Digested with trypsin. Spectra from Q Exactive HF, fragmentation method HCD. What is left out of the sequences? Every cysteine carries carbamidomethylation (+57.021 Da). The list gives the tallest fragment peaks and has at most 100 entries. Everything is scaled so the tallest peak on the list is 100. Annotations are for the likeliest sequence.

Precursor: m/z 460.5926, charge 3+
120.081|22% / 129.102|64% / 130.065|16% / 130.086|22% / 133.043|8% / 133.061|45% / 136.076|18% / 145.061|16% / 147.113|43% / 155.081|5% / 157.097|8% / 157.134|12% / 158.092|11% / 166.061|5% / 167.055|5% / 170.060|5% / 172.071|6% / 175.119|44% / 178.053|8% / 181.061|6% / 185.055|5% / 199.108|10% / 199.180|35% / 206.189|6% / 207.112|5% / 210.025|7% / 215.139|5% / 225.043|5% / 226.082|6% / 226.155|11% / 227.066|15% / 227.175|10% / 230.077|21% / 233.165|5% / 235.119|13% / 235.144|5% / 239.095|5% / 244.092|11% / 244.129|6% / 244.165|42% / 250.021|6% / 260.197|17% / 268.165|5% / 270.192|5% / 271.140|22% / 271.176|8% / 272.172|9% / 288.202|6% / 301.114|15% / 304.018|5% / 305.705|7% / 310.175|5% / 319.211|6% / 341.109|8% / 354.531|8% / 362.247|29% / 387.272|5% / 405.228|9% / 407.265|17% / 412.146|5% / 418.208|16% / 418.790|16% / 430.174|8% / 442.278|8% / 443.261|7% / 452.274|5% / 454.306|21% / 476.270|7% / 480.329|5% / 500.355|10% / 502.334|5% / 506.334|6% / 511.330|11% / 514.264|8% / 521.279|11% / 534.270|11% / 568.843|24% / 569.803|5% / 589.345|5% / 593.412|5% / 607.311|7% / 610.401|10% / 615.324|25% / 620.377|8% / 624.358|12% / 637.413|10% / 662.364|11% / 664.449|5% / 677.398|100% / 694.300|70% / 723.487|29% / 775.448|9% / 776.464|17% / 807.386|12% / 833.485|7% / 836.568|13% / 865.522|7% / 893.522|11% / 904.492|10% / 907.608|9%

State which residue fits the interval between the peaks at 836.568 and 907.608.
The gap is 71.040, which matches alanine (A), residue mass 71.037.

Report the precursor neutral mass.
1378.756 Da, found by subtracting 1.00728 from the m/z and multiplying the difference by 3.

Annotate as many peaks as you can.
129.102,y1-H2O
130.086,y1-NH3
147.113,y1
226.082,b2-H2O
226.155,y2-H2O
227.066,b2-NH3
244.092,b2
244.165,y2
301.114,int. DNA
305.705,y5(2+)
341.109,b3-H2O
362.247,y6(2+)
418.790,y7(2+)
454.306,y4
480.329,int. IIRP
511.330,y9(2+)
568.843,y10(2+)
610.401,y5
624.358,y11-NH3(2+)
723.487,y6
836.568,y7
907.608,y8

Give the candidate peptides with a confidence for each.
DQDNAIIRPLPK 0.99